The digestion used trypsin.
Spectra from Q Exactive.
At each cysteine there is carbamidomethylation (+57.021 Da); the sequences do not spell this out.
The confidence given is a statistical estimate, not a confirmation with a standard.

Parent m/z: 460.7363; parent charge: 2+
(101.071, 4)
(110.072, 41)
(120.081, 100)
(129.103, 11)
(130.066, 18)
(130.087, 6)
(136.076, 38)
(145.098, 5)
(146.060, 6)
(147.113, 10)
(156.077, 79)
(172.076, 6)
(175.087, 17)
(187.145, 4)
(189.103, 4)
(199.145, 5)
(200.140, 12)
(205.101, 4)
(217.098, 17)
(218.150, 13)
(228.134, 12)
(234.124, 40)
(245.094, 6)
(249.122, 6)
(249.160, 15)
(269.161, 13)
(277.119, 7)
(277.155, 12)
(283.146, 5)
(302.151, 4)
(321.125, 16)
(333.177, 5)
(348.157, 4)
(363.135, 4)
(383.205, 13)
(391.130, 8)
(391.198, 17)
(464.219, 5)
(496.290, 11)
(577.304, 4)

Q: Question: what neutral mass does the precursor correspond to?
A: Multiplying (m/z − 1.00728) by 2 gives a neutral mass of 919.458 Da.

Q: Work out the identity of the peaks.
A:
| m/z | ion |
|---|---|
| 156.077 | y1 |
| 269.161 | y2 |
| 383.205 | y3 |
| 496.290 | y4 |
| 245.094 | b2-NH3 |
| 234.124 | a2 |
| 200.140 | int. IN-CO |
| 228.134 | int. IN |
| 249.160 | int. YI-CO |
| 277.155 | int. YI |
| 391.198 | int. YIN |
| 110.072 | imm H |
| 120.081 | imm F |
| 136.076 | imm Y |

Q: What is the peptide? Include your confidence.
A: NFYINIH [99%]

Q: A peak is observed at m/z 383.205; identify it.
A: mz=383.205; ion=y3; description=the last 3 residues (NIH), charge 1+

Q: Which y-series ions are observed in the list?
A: y1, y2, y3 and y4.

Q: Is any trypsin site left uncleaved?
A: It has none.

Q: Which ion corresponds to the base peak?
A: That peak, m/z 120.081, is imm F: the immonium ion of phenylalanine.